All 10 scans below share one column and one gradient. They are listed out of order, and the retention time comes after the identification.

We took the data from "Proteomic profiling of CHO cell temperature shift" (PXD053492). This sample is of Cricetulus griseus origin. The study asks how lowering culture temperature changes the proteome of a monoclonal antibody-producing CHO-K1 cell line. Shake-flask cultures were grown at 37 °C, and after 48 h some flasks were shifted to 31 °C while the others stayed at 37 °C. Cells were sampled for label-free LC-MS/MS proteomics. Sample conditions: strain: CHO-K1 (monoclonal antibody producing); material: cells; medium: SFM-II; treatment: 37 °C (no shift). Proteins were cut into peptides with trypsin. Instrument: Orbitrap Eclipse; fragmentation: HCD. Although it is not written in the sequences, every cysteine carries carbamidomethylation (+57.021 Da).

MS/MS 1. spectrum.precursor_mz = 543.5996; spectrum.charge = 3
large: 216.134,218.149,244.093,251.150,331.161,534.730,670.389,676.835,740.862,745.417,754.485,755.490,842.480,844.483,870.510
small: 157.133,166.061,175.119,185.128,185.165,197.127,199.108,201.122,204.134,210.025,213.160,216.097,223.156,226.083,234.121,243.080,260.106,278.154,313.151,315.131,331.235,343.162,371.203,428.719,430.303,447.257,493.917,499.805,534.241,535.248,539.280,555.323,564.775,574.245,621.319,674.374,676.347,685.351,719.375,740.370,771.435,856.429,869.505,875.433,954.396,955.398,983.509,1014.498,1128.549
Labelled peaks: 278.154 -> y2 +MK; 719.375 -> y6; 856.429 -> y7 +H; 428.719 -> y7++; 1014.498 -> y9 +SA; 1128.549 -> y10 +N; 564.775 -> y10++; 621.319 -> y11++ +L; 685.351 -> y12++ +Q; 260.106 -> b2 +MQ; 676.347 -> y12-H2O++; 676.835 -> y12-NH3++; 740.370 -> y13-H2O++; 740.862 -> y13-NH3++; 243.080 -> b2-NH3
Likeliest peptide: MQQLNSAHQEALMK [0.99]
Likely co-fragmented peptide: NEVANLTAAGK, charge 2, m/z 544.29; its peaks: 204.134 -> y2; 244.093 -> b2; 343.162 -> b3; 447.257 -> y5; 745.417 -> y8; 844.483 -> y9
RT: 42.7 min

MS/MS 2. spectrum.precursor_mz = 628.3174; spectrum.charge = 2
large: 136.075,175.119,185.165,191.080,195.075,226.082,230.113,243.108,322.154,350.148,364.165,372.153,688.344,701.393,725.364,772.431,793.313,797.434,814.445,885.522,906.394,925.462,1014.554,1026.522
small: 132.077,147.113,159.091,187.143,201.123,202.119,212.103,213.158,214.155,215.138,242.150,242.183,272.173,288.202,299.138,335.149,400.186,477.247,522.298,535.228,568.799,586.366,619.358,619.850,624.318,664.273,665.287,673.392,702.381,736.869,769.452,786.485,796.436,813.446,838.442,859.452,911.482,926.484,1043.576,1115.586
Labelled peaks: 147.113 -> y1 +K; 364.165 -> y3 +CG; 477.247 -> y4 +L; 624.318 -> y5 +F; 725.364 -> y6 +T; 838.442 -> y7 +I; 1026.522 -> y9 +TS; 230.113 -> b2 +TQ; 568.799 -> y10-H2O++; 212.103 -> b2-H2O; 400.186 -> b4-H2O; 202.119 -> a2
Likeliest peptide: TQTSITFLCGK [0.99]
RT: 70.1 min

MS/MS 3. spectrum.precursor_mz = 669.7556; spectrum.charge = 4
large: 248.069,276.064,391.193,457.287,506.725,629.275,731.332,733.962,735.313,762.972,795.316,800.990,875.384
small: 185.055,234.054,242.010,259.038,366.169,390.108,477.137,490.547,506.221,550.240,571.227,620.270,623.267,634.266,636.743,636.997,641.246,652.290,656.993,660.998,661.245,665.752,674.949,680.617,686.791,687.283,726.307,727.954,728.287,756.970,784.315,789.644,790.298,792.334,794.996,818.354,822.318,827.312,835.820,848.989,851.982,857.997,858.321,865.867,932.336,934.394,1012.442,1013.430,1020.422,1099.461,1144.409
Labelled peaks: 391.193 -> y3 +TDR; 506.221 -> y4 +D; 731.332 -> y6 +PQ; 366.169 -> y6++; 818.354 -> y7 +S; 875.384 -> y8 +G; 1012.442 -> y9 +H; 506.725 -> y9++; 550.240 -> y10++ +S; 629.275 -> y12++ +GT; 686.791 -> y13++ +D; 735.313 -> y14++ +P; 490.547 -> y14+++; 792.334 -> y15++ +N; 865.867 -> y16++ +F; 934.394 -> y17++ +H; 623.267 -> y17+++; 1020.422 -> y19++ +GD; 680.617 -> y19+++; 733.962 -> y20+++ +C; 762.972 -> y21+++ +S; 800.990 -> y22+++ +N; 276.064 -> b2 +DC; 390.108 -> b3 +N; 477.137 -> b4 +S; 620.270 -> y12-H2O++; 726.307 -> y14-H2O++; 248.069 -> a2
Likeliest peptide: DCNSCGDHFNPDGTSHGSPQDTDR [0.99]
RT: 35.3 min

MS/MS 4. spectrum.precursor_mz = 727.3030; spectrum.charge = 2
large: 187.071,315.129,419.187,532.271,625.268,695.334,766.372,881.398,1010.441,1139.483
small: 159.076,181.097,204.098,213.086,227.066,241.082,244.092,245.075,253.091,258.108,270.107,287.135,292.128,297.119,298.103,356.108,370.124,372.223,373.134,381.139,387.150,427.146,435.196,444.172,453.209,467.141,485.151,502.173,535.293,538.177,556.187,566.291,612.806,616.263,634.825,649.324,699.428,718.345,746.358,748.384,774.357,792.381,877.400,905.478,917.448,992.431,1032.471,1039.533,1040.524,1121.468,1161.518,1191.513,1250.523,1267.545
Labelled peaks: 419.187 -> y3 +RED; 532.271 -> y4 +L; 695.334 -> y5 +Y; 766.372 -> y6 +A; 881.398 -> y7 +D; 1010.441 -> y8 +E; 1139.483 -> y9 +E; 1267.545 -> y10 +Q; 187.071 -> b2 +AD; 315.129 -> b3 +Q; 444.172 -> b4 +E; 245.075 -> y2-H2O; 992.431 -> y8-H2O; 1121.468 -> y9-H2O; 1250.523 -> y10-NH3; 625.268 -> y10-H2O++; 297.119 -> b3-H2O; 298.103 -> b3-NH3; 427.146 -> b4-NH3; 556.187 -> b5-NH3; 159.076 -> a2; 287.135 -> a3; 244.092 -> int DQ; 258.108 -> int QE; 373.134 -> int DQE; 387.150 -> int QEE
Likeliest peptide: ADQEEDAYLRED [0.99]
RT: 52.2 min

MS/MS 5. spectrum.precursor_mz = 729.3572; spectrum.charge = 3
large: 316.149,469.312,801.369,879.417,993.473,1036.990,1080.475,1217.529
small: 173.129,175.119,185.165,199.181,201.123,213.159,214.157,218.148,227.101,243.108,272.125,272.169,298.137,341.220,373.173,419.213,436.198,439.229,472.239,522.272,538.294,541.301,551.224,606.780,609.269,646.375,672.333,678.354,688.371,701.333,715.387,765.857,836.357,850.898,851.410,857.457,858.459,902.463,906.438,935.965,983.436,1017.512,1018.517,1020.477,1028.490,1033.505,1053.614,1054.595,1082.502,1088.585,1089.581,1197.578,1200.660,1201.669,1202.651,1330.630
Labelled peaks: 175.119 -> y1 +R; 436.198 -> y3 +TC; 551.224 -> y4 +D; 836.357 -> y7 +AVD; 983.436 -> y8 +F; 1080.475 -> y9 +P; 1217.529 -> y10 +H; 609.269 -> y10++; 1330.630 -> y11 +L; 701.333 -> y12++ +A; 765.857 -> y13++ +E; 801.369 -> y14++ +A; 850.898 -> y15++ +V; 879.417 -> y16++ +G; 935.965 -> y17++ +L; 993.473 -> y18++ +D; 1036.990 -> y19++ +S; 201.123 -> b2 +IS; 316.149 -> b3 +D; 1028.490 -> y19-NH3++; 298.137 -> b3-H2O; 1088.585 -> b11-H2O; 173.129 -> a2; 272.125 -> int AEA; 341.220 -> int LGVA; 373.173 -> int SDLG
Likeliest peptide: ISDLGVAEALHPFAVDDTCR [0.99]
RT: 98.9 min

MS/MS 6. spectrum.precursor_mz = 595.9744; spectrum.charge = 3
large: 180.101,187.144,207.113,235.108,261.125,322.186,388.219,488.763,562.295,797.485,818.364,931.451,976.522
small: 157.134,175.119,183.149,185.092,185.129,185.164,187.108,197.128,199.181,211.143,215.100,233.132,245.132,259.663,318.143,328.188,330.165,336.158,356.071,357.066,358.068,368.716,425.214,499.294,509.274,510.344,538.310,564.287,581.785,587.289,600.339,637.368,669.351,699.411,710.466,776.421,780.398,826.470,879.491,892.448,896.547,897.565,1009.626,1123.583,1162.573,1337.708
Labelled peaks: 175.119 -> y1 +R; 322.186 -> y2 +F; 780.398 -> y6; 976.522 -> y8 +PV; 488.763 -> y8++; 1123.583 -> y9 +F; 562.295 -> y9++; 1337.708 -> y11 +DV; 669.351 -> y11++; 776.421 -> y13++ +TI; 235.108 -> b2 +SF; 336.158 -> b3 +T; 318.143 -> b3-H2O; 207.113 -> a2; 328.188 -> int IDV; 330.165 -> int TID
Likeliest peptide: SFTIDVFPVTNKDFR [0.99]
RT: 98.0 min

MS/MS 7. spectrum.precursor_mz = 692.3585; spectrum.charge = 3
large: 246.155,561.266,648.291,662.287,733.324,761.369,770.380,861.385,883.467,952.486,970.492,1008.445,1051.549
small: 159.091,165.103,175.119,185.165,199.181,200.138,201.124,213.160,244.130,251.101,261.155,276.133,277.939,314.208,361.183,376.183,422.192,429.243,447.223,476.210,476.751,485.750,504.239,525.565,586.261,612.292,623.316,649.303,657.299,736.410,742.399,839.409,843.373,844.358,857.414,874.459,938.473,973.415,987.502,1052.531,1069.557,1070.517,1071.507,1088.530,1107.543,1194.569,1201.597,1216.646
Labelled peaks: 261.155 -> y2 +NK; 376.183 -> y3 +D; 447.223 -> y4 +A; 504.239 -> y5 +G; 561.266 -> y6 +G; 648.291 -> y7 +S; 761.369 -> y8 +L; 874.459 -> y9 +L; 213.160 -> b2 +VL; 314.208 -> b3 +T; 1088.530 -> b10; 1201.597 -> b11 +L; 244.130 -> y2-NH3; 1070.517 -> b10-H2O; 185.165 -> a2; 159.091 -> imm. W
Likeliest peptide: VLTVDWTDTGLLLSGGADNK [0.99]
Likely co-fragmented peptide: FSDHVALLSVFQAWDDAR, charge 3, m/z 693.00; its peaks: 175.119 -> y1; 246.155 -> y2; 361.183 -> y3; 476.210 -> y4; 586.261 -> b5; 657.299 -> b6; 662.287 -> y5; 733.324 -> y6; 770.380 -> b7; 861.385 -> y7; 883.467 -> b8; 970.492 -> b9
RT: 121.2 min

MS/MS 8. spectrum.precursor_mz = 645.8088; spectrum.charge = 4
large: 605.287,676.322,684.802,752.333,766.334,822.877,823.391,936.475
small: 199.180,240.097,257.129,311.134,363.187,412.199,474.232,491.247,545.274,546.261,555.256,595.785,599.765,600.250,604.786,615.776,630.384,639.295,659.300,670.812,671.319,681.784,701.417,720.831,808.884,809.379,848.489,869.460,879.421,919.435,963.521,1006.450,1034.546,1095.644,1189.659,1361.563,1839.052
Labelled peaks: 363.187 -> y3 +SEK; 491.247 -> y4 +Q; 605.287 -> y5 +N; 676.322 -> y6 +A; 823.391 -> y7 +F; 412.199 -> y7++; 936.475 -> y8 +L; 545.274 -> b5; 555.256 -> b10++; 604.786 -> b11++ +V; 684.802 -> b12++ +C; 766.334 -> b13++ +Y; 822.877 -> b14++ +L; 879.421 -> b15++ +L; 659.300 -> y6-NH3; 595.785 -> b11-H2O++
Likeliest peptide: AVMKDPNDHTVCYLLFANQSEK [0.99]
Likely co-fragmented peptide: EQADFAVEALAK, charge 2, m/z 646.33; its peaks: 630.384 -> y6; 701.417 -> y7; 848.489 -> y8; 1034.546 -> y10
RT: 78.1 min

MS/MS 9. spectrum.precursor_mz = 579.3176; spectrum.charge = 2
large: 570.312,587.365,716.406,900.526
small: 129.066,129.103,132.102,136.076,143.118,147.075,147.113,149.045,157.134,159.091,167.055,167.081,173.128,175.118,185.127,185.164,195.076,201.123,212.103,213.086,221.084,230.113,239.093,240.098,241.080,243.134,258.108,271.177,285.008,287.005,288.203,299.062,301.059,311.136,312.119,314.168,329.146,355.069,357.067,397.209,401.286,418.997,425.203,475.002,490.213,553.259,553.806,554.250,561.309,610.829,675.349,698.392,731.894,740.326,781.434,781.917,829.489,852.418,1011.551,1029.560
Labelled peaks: 175.118 -> y1 +R; 288.203 -> y2 +L; 401.286 -> y3 +L; 587.365 -> y4 +W; 716.406 -> y5 +E; 829.489 -> y6 +L; 900.526 -> y7 +A; 1029.560 -> y8 +E; 258.108 -> b2 +QE; 329.146 -> b3 +A; 271.177 -> y2-NH3; 698.392 -> y5-H2O; 1011.551 -> y8-H2O; 240.098 -> b2-H2O; 241.080 -> b2-NH3; 311.136 -> b3-H2O; 312.119 -> b3-NH3; 425.203 -> b4-NH3; 553.259 -> b5-H2O; 554.250 -> b5-NH3; 740.326 -> b6-NH3; 852.418 -> b7-H2O; 230.113 -> a2; 570.312 -> p-H2O++; 157.134 -> int AL-CO; 185.127 -> int AL; 243.134 -> int LE; 314.168 -> int EAL; 159.091 -> imm. W
Likeliest peptide: QEALEWLLR [0.99]
RT: 102.2 min

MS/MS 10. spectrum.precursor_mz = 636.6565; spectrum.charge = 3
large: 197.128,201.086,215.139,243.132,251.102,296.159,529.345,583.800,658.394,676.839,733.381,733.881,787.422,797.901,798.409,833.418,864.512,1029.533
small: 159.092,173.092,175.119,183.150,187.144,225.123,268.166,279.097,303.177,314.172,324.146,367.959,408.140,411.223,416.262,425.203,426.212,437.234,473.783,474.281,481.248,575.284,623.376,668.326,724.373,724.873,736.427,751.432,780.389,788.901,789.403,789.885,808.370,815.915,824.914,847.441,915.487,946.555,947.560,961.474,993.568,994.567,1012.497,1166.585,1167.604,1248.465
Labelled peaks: 175.119 -> y1 +R; 303.177 -> y2 +Q; 416.262 -> y3 +L; 529.345 -> y4 +L; 658.394 -> y5 +E; 787.422 -> y6 +E; 915.487 -> y7 +Q; 1029.533 -> y8 +N; 1166.585 -> y9 +H; 583.800 -> y9++; 676.839 -> y10++ +W; 733.381 -> y11++ +L; 797.901 -> y12++ +E; 833.418 -> y13++ +A; 243.132 -> b2 +EL; 314.172 -> b3 +A; 1012.497 -> y8-NH3; 575.284 -> y9-NH3++; 668.326 -> y10-NH3++; 724.873 -> y11-NH3++; 788.901 -> y12-H2O++; 824.914 -> y13-NH3++; 225.123 -> b2-H2O; 296.159 -> b3-H2O; 425.203 -> b4-H2O; 724.373 -> b6-H2O; 215.139 -> a2; 173.092 -> int AE-CO; 201.086 -> int AE; 324.146 -> int WH; 159.092 -> imm. W; 733.881 -> y11++ isotope; 789.403 -> y12-H2O++ isotope; 798.409 -> y12++ isotope
Likeliest peptide: ELAELWHNQEELLQR [0.99]
RT: 89.6 min